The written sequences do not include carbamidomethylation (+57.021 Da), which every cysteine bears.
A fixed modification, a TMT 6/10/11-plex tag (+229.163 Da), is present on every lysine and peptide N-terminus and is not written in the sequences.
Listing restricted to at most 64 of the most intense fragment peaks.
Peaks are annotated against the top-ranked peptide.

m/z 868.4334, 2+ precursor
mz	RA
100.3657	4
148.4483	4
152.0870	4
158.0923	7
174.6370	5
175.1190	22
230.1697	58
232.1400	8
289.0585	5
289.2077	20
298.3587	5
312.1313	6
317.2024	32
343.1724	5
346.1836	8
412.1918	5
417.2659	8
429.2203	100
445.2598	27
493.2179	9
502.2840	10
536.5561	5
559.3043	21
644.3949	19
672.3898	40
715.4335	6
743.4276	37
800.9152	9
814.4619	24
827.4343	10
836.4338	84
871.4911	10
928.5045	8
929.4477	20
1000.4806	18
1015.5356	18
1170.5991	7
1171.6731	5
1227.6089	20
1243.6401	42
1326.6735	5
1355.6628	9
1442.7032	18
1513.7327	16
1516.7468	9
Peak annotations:
| m/z | ion |
|---|---|
| 175.1190 | y1 +R |
| 232.1400 | y2 +G |
| 346.1836 | y3 +N |
| 493.2179 | y4 +M(ox) |
| 317.2024 | b1 +S |
| 445.2598 | b2 +Q |
| 502.2840 | b3 +G |
| 559.3043 | b4 +G |
| 672.3898 | b5 +L |
| 743.4276 | b6 +A |
| 814.4619 | b7 +A |
| 871.4911 | b8 +G |
| 928.5045 | b9 +G |
| 1015.5356 | b10 +S |
| 1243.6401 | b12 +LD |
| 158.0923 | y1-NH3 |
| 429.2203 | y4-CH4SO |
| 929.4477 | y10-CH4SO |
| 1000.4806 | y11-CH4SO |
| 1227.6089 | y14-CH4SO |
| 1355.6628 | y15-CH4SO |
| 289.2077 | a1 |
| 417.2659 | a2 |
| 644.3949 | a5 |
| 715.4335 | a6 |
| 836.4338 | precursor-CH4SO++ |
| 230.1697 | whole tag |
Likeliest peptide: SQGGLAAGGSLDM(ox)NGR (prob. 0.99)
Modifications: oxidation on M13
Elemental formula: C66[13C]4H119N22[15N]O26S
Calculated mass: 1734.8522 Da
Precursor mass error: +0.0 ppm
Explained intensity: 84%
Cleavages seen: 14 of 15
Protein match: Calcium/calmodulin-dependent protein kinase kinase 2 (CAMKK2, Q96RR4)
Position in protein: 105-120
Species: Homo sapiens
Observed mass: 1734.852 Da

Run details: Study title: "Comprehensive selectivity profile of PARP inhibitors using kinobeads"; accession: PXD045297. This sample is of Homo sapiens origin. Sample conditions: material: lysate mix of HEK293, K-562, HepG2 cells and placenta; method: kinobeads pull-down, TMT labelled. Digestion protease: trypsin.